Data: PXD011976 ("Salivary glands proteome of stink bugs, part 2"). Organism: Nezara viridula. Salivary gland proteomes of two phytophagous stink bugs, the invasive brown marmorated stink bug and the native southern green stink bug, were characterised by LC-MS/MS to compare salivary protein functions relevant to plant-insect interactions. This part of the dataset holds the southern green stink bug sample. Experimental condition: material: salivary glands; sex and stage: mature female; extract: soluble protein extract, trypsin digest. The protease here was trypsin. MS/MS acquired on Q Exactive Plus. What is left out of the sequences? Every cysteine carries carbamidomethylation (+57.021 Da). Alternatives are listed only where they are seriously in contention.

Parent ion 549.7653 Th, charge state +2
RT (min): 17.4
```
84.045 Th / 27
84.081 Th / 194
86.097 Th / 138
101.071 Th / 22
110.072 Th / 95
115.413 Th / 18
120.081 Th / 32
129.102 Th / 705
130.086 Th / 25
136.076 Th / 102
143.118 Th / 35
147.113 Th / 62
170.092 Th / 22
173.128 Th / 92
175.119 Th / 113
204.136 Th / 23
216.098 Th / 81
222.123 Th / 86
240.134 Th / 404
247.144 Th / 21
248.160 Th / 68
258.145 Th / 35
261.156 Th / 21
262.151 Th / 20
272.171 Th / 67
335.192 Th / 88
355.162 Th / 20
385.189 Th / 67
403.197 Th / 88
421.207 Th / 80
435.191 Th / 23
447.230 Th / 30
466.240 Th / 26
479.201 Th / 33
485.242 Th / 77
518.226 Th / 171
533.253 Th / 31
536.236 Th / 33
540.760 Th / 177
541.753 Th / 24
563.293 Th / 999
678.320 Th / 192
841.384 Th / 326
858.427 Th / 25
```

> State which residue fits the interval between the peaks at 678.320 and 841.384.
gap=163.064; residue=tyrosine (Y); residue mass=163.063

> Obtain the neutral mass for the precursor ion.
The neutral mass is 1097.516 Da, from (m/z − 1.00728) × 2.

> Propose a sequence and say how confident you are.
EKYDPSGFR, probability 99%

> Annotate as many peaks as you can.
y1 at 175.119; y4 at 466.240; y5 at 563.293; y6 at 678.320; y7 at 841.384; y8²⁺ at 485.242; b2 at 258.145; b3 at 421.207; b4 at 536.236; b2-H2O at 240.134; b3-H2O at 403.197; b4-H2O at 518.226; parent-H2O²⁺ at 540.760; immonium E-H2O at 84.045; immonium K-NH3 at 84.081; immonium F at 120.081; immonium Y at 136.076

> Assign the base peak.
You are looking at y5 at m/z 563.293, which corresponds to the last 5 residues (PSGFR), charge 1+.

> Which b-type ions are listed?
b2, b3 and b4.

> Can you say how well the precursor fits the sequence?
m/z (calc) = 549.7644; error = +1.7 ppm.

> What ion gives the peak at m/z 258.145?
The ion observed at m/z 258.145 is b2. It represents the first 2 residues (EK), charge 1+.